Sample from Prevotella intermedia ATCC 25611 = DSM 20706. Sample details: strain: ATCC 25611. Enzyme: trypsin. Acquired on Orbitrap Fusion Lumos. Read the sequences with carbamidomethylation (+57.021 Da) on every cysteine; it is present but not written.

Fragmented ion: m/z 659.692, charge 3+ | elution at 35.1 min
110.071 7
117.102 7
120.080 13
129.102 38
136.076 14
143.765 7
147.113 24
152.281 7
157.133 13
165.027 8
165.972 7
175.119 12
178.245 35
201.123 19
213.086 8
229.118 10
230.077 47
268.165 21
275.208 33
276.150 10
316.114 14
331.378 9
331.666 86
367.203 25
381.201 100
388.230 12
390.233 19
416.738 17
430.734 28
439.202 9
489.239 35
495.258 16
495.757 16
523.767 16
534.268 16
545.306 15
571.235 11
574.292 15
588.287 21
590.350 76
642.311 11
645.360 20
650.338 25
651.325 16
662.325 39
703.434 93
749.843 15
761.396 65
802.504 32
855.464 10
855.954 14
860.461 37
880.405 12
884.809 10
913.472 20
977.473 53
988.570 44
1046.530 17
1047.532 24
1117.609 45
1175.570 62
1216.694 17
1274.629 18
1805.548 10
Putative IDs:
1. [Delta:H(2)C(2)]-IQEHQVVEGEVISIDKK, moderate
Neutral mass: 1976.054 Da
Annotation: 147.113 y1, 275.208 y2, 390.233 y3, 590.350 y5, 703.434 y6, 802.504 y7, 988.570 y9, 1117.609 y10, 855.464 y15++, 268.165 b2, 534.268 b4, 662.325 b5, 331.666 b5++, 761.396 b6, 381.201 b6++, 860.461 b7, 430.734 b7++, 495.258 b8++, 1046.530 b9, 523.767 b9++, 1175.570 b10, 588.287 b10++, 1274.629 b11, 129.102 y1-H2O, 201.123 internal IS, 229.118 internal VE, 316.114 internal EGE, 110.071 H immonium, 495.757 b8++ isotope